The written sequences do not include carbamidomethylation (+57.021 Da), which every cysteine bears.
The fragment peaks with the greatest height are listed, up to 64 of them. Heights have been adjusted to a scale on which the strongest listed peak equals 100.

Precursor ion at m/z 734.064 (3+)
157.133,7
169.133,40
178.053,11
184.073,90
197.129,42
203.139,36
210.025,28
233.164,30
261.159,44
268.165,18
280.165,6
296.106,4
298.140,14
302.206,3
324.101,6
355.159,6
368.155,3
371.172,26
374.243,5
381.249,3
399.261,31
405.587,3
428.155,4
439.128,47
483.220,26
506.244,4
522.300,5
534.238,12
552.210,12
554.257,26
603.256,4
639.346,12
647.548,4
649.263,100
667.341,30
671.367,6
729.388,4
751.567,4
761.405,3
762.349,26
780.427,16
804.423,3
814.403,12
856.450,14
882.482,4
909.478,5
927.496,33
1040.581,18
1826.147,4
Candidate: FLLPAEGQALPLCYDIPVAL, probability 90%
Mods: only the fixed ones
Matched intensity: 61%
Peak identities: 203.139 -> y2 | 233.164 -> a2 | 261.159 -> b2 | 268.165 -> int. PVA | 298.140 -> int. PAE | 302.206 -> y3 | 355.159 -> int. PAEG | 371.172 -> int. PLC | 374.243 -> b3 | 381.249 -> y4-H2O | 399.261 -> y4 | 439.128 -> int. CYD | 483.220 -> int. PAEGQ | 534.238 -> int. PLCY | 552.210 -> int. LCYD | 554.257 -> int. PAEGQA | 649.263 -> int. PLCYD | 671.367 -> b6 | 762.349 -> int. PLCYDI | 856.450 -> b8 | 909.478 -> b9-H2O | 927.496 -> b9 | 1040.581 -> b10

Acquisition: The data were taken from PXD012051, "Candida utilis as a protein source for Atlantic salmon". Taxonomy: Salmo salar. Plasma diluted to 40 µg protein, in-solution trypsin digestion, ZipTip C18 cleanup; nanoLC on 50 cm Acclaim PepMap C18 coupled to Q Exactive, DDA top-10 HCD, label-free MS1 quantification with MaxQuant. The sample: material: blood plasma. Peptides were produced with trypsin as the protease. Which instrument? Q Exactive.